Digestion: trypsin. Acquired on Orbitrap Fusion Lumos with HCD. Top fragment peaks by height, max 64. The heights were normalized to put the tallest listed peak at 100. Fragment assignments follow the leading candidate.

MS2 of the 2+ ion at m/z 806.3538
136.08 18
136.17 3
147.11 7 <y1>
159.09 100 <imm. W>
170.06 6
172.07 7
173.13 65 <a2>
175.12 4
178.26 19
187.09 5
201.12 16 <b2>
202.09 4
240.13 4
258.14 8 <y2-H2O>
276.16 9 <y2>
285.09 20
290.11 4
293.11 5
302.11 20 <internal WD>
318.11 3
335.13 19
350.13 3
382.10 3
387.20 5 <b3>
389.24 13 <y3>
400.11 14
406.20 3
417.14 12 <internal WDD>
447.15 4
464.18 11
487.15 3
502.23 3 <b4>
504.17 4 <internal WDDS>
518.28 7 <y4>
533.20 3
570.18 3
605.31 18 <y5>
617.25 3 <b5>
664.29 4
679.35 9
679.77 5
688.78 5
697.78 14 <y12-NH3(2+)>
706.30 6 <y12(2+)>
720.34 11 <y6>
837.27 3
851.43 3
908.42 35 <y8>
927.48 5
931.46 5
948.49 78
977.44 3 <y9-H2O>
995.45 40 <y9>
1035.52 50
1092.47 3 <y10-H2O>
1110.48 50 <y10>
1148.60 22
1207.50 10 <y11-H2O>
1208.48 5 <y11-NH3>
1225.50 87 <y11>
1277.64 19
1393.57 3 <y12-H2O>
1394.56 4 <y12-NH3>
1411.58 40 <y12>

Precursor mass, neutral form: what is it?
First m/z − 1.00728, then × 2: 1610.693 Da.

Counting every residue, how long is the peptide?
Residue count: 14.

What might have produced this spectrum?
SLWDDSTSDSELEK (near certain)
Probable co-eluting peptide: NGYELSPTAAANFTR (2+), giving 172.07 (b2), 175.12 (y1), 335.13 (b3), 464.18 (b4), 664.29 (b6), 679.35 (y6), 851.43 (y8), 948.49 (y9), 1035.52 (y10), 1148.60 (y11), 1277.64 (y12)